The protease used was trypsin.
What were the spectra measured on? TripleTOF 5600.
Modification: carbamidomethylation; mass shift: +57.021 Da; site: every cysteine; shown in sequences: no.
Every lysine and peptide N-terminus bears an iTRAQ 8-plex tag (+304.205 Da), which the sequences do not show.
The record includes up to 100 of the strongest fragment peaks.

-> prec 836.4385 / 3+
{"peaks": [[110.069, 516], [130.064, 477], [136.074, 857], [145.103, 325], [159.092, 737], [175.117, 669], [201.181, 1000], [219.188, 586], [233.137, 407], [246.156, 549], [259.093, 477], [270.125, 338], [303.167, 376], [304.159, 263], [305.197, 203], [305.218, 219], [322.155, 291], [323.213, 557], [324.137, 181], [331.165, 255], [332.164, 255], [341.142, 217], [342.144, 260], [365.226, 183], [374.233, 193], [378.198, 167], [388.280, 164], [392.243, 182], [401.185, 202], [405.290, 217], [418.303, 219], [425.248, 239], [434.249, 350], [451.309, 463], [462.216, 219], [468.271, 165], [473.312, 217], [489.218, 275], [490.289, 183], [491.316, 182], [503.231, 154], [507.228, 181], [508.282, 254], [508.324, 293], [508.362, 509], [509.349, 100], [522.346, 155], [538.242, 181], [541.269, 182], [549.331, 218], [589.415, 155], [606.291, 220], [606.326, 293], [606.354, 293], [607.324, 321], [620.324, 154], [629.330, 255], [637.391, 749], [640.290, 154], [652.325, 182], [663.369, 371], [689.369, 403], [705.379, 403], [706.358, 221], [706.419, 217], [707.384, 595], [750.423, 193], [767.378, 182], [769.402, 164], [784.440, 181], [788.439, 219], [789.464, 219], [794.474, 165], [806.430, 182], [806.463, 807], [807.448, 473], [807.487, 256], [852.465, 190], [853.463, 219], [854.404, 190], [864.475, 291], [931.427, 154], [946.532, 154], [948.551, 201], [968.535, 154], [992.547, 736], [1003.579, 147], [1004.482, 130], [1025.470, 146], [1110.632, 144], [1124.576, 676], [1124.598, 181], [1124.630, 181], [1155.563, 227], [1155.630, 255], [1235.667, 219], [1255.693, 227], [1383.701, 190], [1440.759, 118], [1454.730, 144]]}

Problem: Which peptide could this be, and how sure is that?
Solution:
1. SVDTVWYVEPNEFEGK | high, 99%

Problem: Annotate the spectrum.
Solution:
- Y immonium, 136.074
- W immonium, 159.092
- y2-NH3^2, 246.156
- b1, 392.243
- b2-H2O, 473.312
- b2, 491.316
- b3, 606.354
- y3, 637.391
- b4-H2O, 689.369
- b4, 707.384
- y4, 784.440
- b5-H2O, 788.439
- b5, 806.463
- b6, 992.547
- y7, 1124.598
- b9, 1383.701

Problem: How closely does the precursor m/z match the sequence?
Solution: The calculated value is m/z 836.4353, and the resulting error is +3.8 ppm.